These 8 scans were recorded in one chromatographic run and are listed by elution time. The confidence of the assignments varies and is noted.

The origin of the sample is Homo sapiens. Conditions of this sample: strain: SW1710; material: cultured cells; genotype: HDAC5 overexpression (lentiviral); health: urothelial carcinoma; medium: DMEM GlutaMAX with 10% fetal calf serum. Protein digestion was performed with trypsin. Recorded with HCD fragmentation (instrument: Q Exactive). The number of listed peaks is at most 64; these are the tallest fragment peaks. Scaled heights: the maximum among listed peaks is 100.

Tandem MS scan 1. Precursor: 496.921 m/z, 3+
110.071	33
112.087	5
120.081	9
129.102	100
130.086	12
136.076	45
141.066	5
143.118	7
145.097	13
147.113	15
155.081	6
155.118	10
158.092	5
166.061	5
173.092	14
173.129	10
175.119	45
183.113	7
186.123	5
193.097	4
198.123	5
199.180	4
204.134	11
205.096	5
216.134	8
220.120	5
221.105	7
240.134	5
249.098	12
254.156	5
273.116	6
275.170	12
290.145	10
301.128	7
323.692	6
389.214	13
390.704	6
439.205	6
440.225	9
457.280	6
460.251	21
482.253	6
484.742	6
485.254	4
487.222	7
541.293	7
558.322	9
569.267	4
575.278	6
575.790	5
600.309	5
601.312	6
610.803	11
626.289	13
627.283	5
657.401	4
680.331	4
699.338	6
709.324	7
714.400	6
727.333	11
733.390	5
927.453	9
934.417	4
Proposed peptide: KGEGDGGQKQVEQK picked at isotope +1, fair, 75%
Identified fragments: 129.10 is y1-H2O, 130.09 is y1-NH3, 147.11 is y1, 186.12 is b2, 275.17 is y2, 301.13 is b7++, 487.22 is b5, 680.33 is y13++

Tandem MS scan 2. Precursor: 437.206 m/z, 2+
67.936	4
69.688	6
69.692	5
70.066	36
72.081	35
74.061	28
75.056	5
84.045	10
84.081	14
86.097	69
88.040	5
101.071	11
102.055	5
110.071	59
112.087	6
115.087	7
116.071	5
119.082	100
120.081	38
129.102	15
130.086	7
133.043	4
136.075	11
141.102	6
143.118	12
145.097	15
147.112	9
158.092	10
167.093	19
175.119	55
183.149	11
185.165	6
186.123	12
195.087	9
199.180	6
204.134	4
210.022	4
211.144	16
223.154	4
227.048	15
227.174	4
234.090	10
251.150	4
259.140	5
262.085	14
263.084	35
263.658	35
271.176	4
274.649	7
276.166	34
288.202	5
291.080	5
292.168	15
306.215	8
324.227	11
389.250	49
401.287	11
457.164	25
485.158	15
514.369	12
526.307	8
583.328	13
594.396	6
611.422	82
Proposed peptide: C(pyrocam)FGHLTR, fair, 75%
Identified fragments: 74.06 is immonium T, 86.10 is immonium L/I, 110.07 is immonium H, 112.09 is immonium R-NH3, 120.08 is immonium F, 158.09 is y1-NH3, 175.12 is y1, 259.14 is y2-NH3, 263.08 is a2, 263.66 is y4++, 276.17 is y2, 291.08 is b2, 292.17 is y5++, 389.25 is y3, 457.16 is a4, 485.16 is b4, 526.31 is y4, 583.33 is y5

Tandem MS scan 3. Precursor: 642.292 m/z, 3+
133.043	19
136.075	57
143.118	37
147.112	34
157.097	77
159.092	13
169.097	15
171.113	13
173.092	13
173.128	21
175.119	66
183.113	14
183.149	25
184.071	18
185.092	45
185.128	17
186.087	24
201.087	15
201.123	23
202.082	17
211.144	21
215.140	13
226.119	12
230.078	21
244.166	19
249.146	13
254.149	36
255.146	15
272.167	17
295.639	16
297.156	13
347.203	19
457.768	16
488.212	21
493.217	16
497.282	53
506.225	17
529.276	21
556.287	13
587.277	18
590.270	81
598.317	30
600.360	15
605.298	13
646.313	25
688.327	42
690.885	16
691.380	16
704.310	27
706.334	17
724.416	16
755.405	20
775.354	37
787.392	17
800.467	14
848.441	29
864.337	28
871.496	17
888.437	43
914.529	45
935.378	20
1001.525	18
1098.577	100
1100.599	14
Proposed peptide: (cam)-SPYTVTVGQAC(cam)NPSAC(cam)R, tentative, 55%
Identified fragments: 133.04 is immonium C(cam), 136.08 is immonium Y, 175.12 is y1, 295.64 is y5++, 488.21 is b4-H2O, 493.22 is y4, 506.23 is b4, 587.28 is b5-H2O, 590.27 is y5, 605.30 is b5, 688.33 is b6-H2O, 704.31 is y6, 706.33 is b6, 787.39 is b7-H2O, 864.34 is y7, 935.38 is y8

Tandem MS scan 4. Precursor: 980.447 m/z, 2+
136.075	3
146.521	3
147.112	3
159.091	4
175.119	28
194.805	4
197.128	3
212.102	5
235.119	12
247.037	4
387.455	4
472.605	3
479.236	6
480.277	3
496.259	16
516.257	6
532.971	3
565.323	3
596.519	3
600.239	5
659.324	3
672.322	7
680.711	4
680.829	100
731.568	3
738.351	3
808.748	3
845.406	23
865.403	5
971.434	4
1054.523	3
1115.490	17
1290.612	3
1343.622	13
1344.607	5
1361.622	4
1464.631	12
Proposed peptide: (cam)-GPSWDPFRDWYPHSR, fair, 70%
Identified fragments: 136.08 is immonium Y, 159.09 is immonium W, 175.12 is y1, 212.10 is b2, 235.12 is internal-PH, 479.24 is y4-NH3, 496.26 is y4, 516.26 is internal-DPFR, 600.24 is b5, 659.32 is y5, 672.32 is y10-NH3++, 680.83 is y10++, 845.41 is y6, 865.40 is internal-PFRDWY, 971.43 is precursor-H2O++, 1115.49 is b9, 1343.62 is y10-NH3, 1464.63 is b11

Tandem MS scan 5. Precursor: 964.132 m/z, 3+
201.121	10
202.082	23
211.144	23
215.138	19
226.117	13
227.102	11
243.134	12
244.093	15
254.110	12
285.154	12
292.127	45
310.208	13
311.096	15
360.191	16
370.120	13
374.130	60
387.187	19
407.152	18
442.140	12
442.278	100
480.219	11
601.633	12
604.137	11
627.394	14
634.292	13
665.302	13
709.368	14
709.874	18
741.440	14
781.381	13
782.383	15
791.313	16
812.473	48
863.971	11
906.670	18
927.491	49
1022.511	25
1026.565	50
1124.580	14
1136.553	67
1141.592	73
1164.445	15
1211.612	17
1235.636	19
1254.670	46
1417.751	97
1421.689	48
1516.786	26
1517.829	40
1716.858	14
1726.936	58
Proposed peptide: (cam)-GSGDPSSSSSSGNPLVYLDVDANGKPLGR, speculative, 35%
Identified fragments: 202.08 is b2, 211.14 is internal-PL, 374.13 is b4, 442.28 is y4, 627.39 is y6, 709.37 is y13++, 709.87 is y13++ M+1, 741.44 is y7, 812.47 is y8, 863.97 is y16++, 927.49 is y9, 1026.57 is y10, 1124.58 is y11-NH3, 1141.59 is y11, 1164.45 is b13, 1254.67 is y12, 1417.75 is y13, 1516.79 is y14, 1726.94 is y16

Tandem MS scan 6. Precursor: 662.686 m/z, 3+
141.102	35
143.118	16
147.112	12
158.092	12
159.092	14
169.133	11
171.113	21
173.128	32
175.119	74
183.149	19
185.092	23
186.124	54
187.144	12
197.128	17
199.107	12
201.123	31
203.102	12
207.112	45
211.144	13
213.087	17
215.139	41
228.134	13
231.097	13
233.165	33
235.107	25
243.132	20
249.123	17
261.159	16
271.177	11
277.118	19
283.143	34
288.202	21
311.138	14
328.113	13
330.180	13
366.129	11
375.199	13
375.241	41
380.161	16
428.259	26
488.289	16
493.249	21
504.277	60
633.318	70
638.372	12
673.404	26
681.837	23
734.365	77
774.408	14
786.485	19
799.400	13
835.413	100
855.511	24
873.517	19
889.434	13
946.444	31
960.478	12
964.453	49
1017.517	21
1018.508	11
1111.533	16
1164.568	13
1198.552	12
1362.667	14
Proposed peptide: GKKGPPGPPGSSGPPGPAGATGR picked at isotope +2, tentative, 50% / GLGSRLERDVWSAPSSLR, speculative, 10%
More than one peptide fits the precursor and some of the fragments.
Identified fragments for the first candidate: 158.09 is y1-NH3, 175.12 is y1, 186.12 is b2, 633.32 is y15++, 681.84 is y16++, 1111.53 is y13, 1362.67 is y16

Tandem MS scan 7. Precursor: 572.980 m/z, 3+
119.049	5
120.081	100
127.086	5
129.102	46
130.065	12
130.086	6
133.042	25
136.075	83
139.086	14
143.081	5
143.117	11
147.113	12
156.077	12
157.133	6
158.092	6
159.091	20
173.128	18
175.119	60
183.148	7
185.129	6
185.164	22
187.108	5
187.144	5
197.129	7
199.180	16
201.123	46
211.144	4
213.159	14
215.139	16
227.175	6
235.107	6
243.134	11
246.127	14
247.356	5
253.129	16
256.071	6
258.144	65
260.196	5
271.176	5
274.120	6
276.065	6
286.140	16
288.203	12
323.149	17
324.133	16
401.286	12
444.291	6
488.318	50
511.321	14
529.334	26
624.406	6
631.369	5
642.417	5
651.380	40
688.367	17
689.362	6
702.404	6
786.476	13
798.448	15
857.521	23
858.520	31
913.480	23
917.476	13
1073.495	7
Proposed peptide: KSITVIC(cam)DFYSLIR picked at isotope +2, firm, 99%
Explained intensity: 60%
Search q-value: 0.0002
Residues the ladder does not order: K1-V5
Identified fragments: 120.08 is immonium F, 133.04 is immonium C(cam), 136.08 is immonium Y, 158.09 is y1-NH3, 173.13 is internal-SI-CO, 175.12 is y1, 185.16 is internal-VI-CO, 187.14 is internal-IT-CO, 197.13 is internal-IT-H2O, 199.18 is internal-LI-CO, 201.12 is internal-SI, 213.16 is internal-VI, 215.14 is internal-IT, 227.18 is internal-LI, 246.13 is internal-IC(cam)-CO, 271.18 is y2-NH3, 274.12 is internal-IC(cam), 276.07 is internal-C(cam)D, 288.20 is y2, 401.29 is y3, 488.32 is y4, 511.32 is b5-H2O, 529.33 is b5, 624.41 is b6-H2O, 642.42 is b6, 651.38 is y5, 798.45 is y6, 913.48 is y7, 917.48 is b8

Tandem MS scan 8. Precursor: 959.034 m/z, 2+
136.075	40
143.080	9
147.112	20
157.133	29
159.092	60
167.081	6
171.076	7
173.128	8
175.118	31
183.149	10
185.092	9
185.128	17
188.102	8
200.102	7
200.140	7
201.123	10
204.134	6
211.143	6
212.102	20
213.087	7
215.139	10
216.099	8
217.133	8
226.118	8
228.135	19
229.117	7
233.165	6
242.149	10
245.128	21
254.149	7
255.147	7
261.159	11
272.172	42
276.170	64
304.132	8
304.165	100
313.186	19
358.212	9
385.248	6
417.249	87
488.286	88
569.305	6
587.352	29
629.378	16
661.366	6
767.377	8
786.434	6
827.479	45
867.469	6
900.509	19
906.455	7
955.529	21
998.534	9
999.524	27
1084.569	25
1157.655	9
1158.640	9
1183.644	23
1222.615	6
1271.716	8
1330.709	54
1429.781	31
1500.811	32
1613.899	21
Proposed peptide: (cam)-VFLAVFVEQPTPFLPR, fair, 70%
Identified fragments: 157.13 is internal-LA-CO, 175.12 is y1, 183.15 is internal-LP-CO, 185.13 is internal-LA, 201.12 is internal-VE-CO, 211.14 is internal-LP, 217.13 is internal-PF-CO, 226.12 is internal-QP, 229.12 is internal-VE, 233.17 is internal-FL-CO, 245.13 is internal-PF, 255.15 is y2-NH3, 261.16 is internal-FL, 272.17 is y2, 276.17 is a2, 304.17 is b2, 358.21 is internal-PFL, 417.25 is b3, 488.29 is b4, 587.35 is b5, 629.38 is y5, 827.48 is y7, 955.53 is y8, 1084.57 is y9, 1183.64 is y10, 1330.71 is y11, 1429.78 is y12, 1500.81 is y13, 1613.90 is y14